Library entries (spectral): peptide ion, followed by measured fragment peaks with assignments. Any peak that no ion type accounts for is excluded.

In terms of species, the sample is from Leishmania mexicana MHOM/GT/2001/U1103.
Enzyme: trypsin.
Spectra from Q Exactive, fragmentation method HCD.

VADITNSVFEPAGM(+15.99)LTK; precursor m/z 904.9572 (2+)
226.1187	9	int(PAG)
248.1601	8	y(2)
285.1193	16	int(TNS-H2O)
286.1394	100	b(3)
303.1296	4	int(TNS)
312.1549	10	int(DIT-H2O)
330.1661	8	int(DIT)
361.2449	9	y(3)
371.2288	19	a(4)
373.1512	17	int(PAGM(+15.99))
399.2225	4	b(4)
401.2022	8	int(ADIT)
444.2805	8	y(4)-CH4SO
486.2360	12	int(PAGM(+15.99)L)
500.2741	4	b(5)
501.3035	20	y(5)-CH4SO
508.2780	4	y(4)
565.3004	17	y(5)
587.2827	4	int(PAGM(+15.99)LT)
669.3931	100	y(7)-CH4SO
684.3262	9	b(7)-NH3
733.3903	76	y(7)
798.4349	12	y(8)-CH4SO
844.4230	9	y(8)-H2O
862.4326	7	y(8)
945.5017	37	y(9)-CH4SO
1009.5045	24	y(9)
1044.5743	13	y(10)-CH4SO
1131.6013	10	y(11)-CH4SO
1195.5902	5	y(11)
1245.6451	12	y(12)-CH4SO
1309.6530	6	y(12)
1346.6913	11	y(13)-CH4SO
1410.7032	8	y(13)
P(correct): 0.99